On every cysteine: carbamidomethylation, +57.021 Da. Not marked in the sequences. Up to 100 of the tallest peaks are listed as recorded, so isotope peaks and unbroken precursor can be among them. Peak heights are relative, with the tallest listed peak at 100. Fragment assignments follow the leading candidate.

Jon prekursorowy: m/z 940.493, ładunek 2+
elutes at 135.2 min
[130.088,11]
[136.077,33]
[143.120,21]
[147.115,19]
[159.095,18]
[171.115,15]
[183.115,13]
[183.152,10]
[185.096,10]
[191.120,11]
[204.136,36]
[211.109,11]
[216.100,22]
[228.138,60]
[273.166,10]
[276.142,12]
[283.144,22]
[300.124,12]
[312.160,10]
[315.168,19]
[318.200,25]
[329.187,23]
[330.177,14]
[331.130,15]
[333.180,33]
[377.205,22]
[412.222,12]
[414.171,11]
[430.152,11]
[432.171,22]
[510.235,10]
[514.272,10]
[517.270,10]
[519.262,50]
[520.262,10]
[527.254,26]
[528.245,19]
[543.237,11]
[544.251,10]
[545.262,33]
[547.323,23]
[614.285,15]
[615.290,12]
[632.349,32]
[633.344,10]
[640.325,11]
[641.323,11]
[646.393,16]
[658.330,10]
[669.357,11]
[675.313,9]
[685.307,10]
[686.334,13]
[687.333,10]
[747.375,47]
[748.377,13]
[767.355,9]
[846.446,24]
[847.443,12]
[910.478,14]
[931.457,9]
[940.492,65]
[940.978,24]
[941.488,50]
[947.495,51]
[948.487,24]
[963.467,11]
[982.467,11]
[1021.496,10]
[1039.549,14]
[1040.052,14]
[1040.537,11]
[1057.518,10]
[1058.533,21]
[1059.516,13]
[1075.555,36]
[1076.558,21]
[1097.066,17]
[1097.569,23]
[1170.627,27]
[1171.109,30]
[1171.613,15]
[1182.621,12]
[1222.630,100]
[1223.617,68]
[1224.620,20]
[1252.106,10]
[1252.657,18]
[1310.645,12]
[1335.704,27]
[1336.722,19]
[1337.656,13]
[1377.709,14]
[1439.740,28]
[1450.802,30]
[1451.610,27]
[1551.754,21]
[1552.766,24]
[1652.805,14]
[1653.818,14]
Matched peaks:
- y1 +K, 147.115
- y2 +G, 204.136
- y3 +E, 333.180
- y4 +W, 519.262
- y5 +L, 632.349
- y6 +D, 747.375
- y7 +V, 846.446
- y8 +T, 947.495
- y9 +Q, 1075.555
- y10 +F, 1222.630
- y11 +I, 1335.704
- b2 +IN, 228.138
- b3 +T, 329.187
- b5 +TD, 545.262
- y1-NH3, 130.088
- y3-H2O, 315.168
- y9-NH3, 1058.533
- b2-NH3, 211.109
- b3-NH3, 312.160
- b4-H2O, 412.222
- b5-H2O, 527.254
- b5-NH3, 528.245
- a5, 517.270
- precursor²⁺, 940.492
- int(NT), 216.100
- int(VDLW), 514.272
- imm(W), 159.095
- y4 iso1, 520.262
- y6 iso1, 748.377
- y7 iso1, 847.443
- y9 iso1, 1076.558
Best match: INTTDIFQTVDLWEGK (almost certain)
Mods: none
Share of listed intensity explained: 43%
Protein match: Transgelin-2 (TAGLN2, P37802)
Measured neutral mass: 1878.971 Da

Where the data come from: Taxonomy: Homo sapiens. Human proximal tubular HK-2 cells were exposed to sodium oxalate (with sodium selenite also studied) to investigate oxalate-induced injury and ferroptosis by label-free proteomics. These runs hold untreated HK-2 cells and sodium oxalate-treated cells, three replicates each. Conditions of this sample: strain: HK-2; material: cells. The protease used was trypsin. These are HCD spectra acquired on Q Exactive.